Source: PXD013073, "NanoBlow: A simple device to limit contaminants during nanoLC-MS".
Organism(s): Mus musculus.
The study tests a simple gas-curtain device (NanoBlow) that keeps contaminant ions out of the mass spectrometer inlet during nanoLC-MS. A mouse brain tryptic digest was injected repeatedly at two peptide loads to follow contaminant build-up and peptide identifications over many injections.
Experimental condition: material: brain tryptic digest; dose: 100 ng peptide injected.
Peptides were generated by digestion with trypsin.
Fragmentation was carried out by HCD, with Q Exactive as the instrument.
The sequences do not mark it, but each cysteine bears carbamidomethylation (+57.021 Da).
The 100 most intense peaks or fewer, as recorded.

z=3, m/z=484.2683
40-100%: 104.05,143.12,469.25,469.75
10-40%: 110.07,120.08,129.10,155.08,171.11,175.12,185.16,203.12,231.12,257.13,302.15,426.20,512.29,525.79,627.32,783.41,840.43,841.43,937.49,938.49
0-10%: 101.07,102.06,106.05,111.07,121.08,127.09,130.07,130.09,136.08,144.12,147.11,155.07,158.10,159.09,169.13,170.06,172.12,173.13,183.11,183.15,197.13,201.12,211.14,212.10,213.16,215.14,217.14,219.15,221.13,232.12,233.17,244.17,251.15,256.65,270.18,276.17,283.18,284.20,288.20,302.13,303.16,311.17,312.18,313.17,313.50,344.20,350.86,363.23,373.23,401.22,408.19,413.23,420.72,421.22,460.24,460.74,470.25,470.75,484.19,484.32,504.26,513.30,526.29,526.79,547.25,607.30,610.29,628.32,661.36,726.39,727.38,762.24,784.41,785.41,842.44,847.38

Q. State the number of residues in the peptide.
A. A total of 14 residues.

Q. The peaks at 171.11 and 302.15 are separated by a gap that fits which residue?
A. Between the peaks lies a gap of 131.04, matching methionine (M), for which the residue mass is 131.04.

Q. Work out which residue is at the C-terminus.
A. Arginine, i.e. R.

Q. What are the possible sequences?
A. GLMVLPGGVDVHTR (firm)

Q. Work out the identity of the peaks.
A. 175.12 (y1) | 276.17 (y2) | 413.23 (y3) | 512.29 (y4) | 256.65 (y4²⁺) | 627.32 (y5) | 726.39 (y6) | 783.41 (y7) | 840.43 (y8) | 420.72 (y8²⁺) | 937.49 (y9) | 469.25 (y9²⁺) | 525.79 (y10²⁺) | 171.11 (b2) | 302.15 (b3) | 401.22 (b4) | 460.24 (y9-H2O²⁺) | 143.12 (a2) | 373.23 (a4) | 127.09 (PG-CO internal) | 155.08 (PG internal) | 183.15 (LP-CO internal) | 185.16 (VL-CO internal) | 203.12 (MV-CO internal) | 211.14 (LP internal) | 212.10 (PGG internal) | 213.16 (VL internal) | 231.12 (MV internal) | 311.17 (PGGV internal) | 344.20 (LMV internal) | 426.20 (PGGVD internal) | 104.05 (M immonium) | 110.07 (H immonium) | 111.07 (H immonium+i) | 144.12 (a2+i) | 172.12 (b2+i) | 232.12 (MV internal+i) | 303.16 (b3+i) | 312.18 (PGGV internal+i) | 421.22 (y8²⁺+i) | 460.74 (y9-H2O²⁺+i) | 469.75 (y9²⁺+i) | 470.25 (y9²⁺+2i) | 470.75 (y9²⁺+3i) | 513.30 (y4+i) | 526.29 (y10²⁺+i) | 526.79 (y10²⁺+2i) | 628.32 (y5+i) | 784.41 (y7+i) | 785.41 (y7+2i) | 841.43 (y8+i) | 842.44 (y8+2i) | 938.49 (y9+i)

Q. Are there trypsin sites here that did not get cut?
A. Zero.

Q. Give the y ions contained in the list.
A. y1, y2, y3, y4, y5, y6, y7, y8, y9 and y10.